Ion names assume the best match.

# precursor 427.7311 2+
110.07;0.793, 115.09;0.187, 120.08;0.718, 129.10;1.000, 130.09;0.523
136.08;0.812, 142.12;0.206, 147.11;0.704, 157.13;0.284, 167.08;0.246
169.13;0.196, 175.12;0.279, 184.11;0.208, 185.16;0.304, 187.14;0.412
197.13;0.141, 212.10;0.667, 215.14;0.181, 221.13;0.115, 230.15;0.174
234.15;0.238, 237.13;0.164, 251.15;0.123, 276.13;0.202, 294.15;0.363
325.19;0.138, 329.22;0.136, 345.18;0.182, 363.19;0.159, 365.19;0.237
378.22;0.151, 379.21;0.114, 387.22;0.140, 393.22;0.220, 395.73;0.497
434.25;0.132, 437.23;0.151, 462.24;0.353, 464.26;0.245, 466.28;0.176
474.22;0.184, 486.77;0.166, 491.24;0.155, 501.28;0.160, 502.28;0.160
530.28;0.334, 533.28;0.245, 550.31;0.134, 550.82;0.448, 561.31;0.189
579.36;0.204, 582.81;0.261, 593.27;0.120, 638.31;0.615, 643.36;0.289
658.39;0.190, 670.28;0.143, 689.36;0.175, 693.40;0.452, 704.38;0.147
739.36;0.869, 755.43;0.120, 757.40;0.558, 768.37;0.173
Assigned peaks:
ion	m/z
y_1 +K	147.11
y_2 +M[Oxidation]	294.15
y_4 +VH	530.28
y_5 +L	643.36
b_2 +NP	212.10
b_3 +L	325.19
b_5 +VH	561.31
y_1-H2O	129.10
y_1-NH3	130.09
y_2-CH4SO	230.15
y_4-CH4SO	466.28
y_5-CH4SO	579.36
a_2	184.11
prec-CH4SO(2+)	395.73
imm. H	110.07
ID: NPLVHM[Oxidation]K (moderate); alternatively PNLVHM[Oxidation]K (very low)

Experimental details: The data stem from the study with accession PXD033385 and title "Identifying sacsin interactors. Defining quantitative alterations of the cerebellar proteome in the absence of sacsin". The study covers Homo sapiens and Mus musculus. Sample conditions: strain: C57BL/6; material: cerebellum; genotype: wild type; extract: whole tissue lysate (8 M urea); method: Orbitrap Exploris 480. Enzymatic digestion was performed using trypsin. Fragmentation was carried out by HCD.